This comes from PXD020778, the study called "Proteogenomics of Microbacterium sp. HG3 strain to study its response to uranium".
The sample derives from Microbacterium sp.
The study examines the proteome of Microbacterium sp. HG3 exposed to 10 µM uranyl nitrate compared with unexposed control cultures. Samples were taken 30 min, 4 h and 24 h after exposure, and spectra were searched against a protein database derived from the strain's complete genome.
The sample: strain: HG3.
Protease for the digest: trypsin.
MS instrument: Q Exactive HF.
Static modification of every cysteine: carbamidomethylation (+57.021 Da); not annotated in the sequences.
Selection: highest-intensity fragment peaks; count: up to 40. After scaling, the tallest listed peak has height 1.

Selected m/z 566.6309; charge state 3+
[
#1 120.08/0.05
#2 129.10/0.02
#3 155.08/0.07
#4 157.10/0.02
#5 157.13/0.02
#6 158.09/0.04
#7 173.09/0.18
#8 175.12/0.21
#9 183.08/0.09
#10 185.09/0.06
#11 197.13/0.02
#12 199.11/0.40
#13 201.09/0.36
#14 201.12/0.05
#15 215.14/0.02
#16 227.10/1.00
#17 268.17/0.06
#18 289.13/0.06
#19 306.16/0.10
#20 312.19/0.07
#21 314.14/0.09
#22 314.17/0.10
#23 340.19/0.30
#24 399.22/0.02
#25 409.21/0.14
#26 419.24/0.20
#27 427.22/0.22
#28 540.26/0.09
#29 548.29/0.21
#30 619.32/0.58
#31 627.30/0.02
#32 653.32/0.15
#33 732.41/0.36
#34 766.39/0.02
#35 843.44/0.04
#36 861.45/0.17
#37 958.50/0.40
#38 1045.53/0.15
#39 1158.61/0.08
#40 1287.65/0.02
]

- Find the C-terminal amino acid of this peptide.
  R (arginine).

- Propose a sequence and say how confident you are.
  EAIPEISPEIAELMR
Match probability: 99%

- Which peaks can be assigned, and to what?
  internal-PE (227.10), y5 (619.32), y8 (958.50), internal-PE-CO (199.11), y6 (732.41), b2 (201.09), internal-IPE (340.19), internal-PEIS (427.22), y4 (548.29), y1 (175.12), y3 (419.24), a2 (173.09), y7 (861.45), internal-PEISPE (653.32), y9 (1045.53), b3 (314.17), y2 (306.16), b5 (540.26), b2-H2O (183.08), y10 (1158.61), internal-SP (185.09), y2-NH3 (289.13), internal-IS (201.12), y7-H2O (843.44), y1-NH3 (158.09), internal-SP-CO (157.10), y11 (1287.65)